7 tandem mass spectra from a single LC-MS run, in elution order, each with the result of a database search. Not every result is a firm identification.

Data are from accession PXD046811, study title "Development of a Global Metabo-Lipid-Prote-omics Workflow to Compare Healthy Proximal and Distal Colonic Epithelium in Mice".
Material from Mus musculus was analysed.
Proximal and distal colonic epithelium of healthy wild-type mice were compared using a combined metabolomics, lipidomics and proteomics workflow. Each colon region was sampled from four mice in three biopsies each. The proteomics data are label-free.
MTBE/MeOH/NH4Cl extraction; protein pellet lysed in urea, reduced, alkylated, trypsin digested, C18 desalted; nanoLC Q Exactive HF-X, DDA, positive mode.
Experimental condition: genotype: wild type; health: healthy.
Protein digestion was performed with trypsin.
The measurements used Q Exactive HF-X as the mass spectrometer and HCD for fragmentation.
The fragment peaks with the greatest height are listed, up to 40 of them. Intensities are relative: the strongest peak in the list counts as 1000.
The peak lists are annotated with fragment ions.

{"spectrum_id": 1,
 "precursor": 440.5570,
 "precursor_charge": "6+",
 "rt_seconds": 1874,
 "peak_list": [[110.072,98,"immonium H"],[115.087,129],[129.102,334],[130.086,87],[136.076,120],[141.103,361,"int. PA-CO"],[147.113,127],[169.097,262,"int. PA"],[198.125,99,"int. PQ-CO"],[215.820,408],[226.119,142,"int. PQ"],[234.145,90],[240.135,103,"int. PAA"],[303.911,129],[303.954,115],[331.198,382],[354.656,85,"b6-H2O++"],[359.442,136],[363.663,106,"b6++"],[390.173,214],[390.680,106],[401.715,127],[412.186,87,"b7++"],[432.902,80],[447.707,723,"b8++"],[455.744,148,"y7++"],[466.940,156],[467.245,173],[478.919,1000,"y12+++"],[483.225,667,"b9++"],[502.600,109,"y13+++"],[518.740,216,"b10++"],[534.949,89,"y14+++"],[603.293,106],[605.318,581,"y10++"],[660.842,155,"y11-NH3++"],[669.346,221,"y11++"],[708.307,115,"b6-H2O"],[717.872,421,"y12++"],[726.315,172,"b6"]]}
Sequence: HRDDTTPAAAPAPQGLEHGKRPC(+57.02)R
Estimated probability: 0.90
Close rivals: nothing close

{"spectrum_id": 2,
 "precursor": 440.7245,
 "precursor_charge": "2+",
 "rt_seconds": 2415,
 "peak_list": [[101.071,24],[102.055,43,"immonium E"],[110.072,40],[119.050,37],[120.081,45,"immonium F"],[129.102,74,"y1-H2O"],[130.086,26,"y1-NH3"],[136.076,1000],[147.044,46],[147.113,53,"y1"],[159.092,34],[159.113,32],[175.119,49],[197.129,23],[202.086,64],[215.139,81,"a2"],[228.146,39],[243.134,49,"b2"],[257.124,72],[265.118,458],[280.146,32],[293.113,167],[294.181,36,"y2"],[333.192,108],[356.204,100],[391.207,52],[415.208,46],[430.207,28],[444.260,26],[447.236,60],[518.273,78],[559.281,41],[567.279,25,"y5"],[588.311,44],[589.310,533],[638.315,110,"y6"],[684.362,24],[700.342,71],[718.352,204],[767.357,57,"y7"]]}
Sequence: IEAGSEFK
Estimated probability: 0.90
Close rivals: nothing close

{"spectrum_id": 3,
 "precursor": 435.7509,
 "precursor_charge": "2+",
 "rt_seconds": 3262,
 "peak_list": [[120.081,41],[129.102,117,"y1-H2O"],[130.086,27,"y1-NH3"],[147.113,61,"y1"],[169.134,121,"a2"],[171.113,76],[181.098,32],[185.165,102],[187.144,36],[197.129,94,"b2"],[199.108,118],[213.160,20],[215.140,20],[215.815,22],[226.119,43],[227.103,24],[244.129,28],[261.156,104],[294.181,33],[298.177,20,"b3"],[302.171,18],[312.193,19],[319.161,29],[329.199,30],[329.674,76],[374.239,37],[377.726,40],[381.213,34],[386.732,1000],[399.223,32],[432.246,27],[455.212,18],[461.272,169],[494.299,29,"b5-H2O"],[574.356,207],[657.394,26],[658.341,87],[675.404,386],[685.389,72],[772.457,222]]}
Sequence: VPTITDPK
Estimated probability: 0.45
Close rivals: nothing close

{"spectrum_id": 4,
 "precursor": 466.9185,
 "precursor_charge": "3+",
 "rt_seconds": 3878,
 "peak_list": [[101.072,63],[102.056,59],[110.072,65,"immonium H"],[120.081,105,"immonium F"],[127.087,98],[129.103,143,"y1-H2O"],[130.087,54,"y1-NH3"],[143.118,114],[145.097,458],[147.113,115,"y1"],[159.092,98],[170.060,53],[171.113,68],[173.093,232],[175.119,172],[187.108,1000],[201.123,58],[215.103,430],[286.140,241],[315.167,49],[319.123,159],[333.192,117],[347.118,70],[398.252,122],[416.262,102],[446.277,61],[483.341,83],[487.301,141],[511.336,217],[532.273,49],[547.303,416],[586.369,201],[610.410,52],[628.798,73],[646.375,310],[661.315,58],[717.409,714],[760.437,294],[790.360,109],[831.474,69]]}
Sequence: NGDLHPSATLFVK
Estimated probability: 0.60
Close rivals: nothing close
Probable second peptide in the scan: RIQLVEEELDR, 3+, precursor 467.26. Ions: y1 175.12, b3 398.25, b4 511.34, y4 532.27, y5 661.32, y6 790.36

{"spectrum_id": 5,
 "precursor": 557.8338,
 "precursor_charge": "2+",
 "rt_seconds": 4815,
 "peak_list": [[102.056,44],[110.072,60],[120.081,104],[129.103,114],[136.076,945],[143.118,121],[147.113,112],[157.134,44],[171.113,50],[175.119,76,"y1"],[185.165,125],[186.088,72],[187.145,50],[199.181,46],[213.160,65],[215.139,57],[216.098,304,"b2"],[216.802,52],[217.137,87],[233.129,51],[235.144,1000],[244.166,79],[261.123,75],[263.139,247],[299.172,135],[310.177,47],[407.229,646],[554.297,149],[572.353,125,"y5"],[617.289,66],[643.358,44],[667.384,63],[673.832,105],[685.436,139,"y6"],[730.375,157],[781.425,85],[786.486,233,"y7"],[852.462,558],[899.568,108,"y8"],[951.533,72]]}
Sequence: TNITLANVIR
Estimated probability: 0.90
Close rivals: nothing close
Probable second peptide in the scan: YVANLFPYK, 2+, precursor 557.80. Ions: y1 147.11, b2 263.14, y2 310.18, y3 407.23, y4 554.30, y5 667.38, y6 781.43, y7 852.46, y8 951.53

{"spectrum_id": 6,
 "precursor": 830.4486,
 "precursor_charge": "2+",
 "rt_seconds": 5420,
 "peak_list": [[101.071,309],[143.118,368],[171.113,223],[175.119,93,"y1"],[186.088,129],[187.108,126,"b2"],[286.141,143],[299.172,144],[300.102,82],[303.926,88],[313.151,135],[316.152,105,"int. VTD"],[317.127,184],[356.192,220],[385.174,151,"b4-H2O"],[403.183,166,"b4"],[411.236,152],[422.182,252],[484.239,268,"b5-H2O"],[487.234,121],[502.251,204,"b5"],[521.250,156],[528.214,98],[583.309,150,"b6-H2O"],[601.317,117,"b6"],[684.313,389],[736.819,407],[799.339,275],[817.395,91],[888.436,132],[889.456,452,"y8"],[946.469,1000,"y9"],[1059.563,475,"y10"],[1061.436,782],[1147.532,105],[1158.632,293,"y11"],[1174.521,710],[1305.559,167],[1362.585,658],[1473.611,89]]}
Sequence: SVTDVVIGPLC(+57.02)TSVGR
Estimated probability: 0.90
Close rivals: nothing close
Probable second peptide in the scan: AVQGMLDFDYVC(+57.02)SR, 2+, precursor 830.88. Ions: b2 171.11, b3 299.17, b4 356.19, y3 422.18, b5 487.23, y4 521.25, y5 684.31, y6 799.34, y8 1061.44, y9 1174.52, y10 1305.56, y11 1362.59

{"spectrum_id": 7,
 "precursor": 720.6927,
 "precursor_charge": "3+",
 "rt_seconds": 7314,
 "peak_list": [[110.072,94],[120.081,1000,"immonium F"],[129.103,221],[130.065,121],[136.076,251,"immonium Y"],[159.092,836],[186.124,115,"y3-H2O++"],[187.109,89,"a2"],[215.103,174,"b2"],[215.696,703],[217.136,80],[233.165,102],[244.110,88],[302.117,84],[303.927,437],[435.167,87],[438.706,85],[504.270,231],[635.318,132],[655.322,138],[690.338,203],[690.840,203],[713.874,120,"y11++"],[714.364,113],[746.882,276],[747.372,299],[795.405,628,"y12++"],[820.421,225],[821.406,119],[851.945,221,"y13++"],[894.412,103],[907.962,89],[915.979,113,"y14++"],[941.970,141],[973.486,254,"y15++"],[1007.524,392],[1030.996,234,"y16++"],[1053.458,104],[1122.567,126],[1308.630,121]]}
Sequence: VDDQIYSEFREIFETLR
Estimated probability: 0.90
Close rivals: nothing close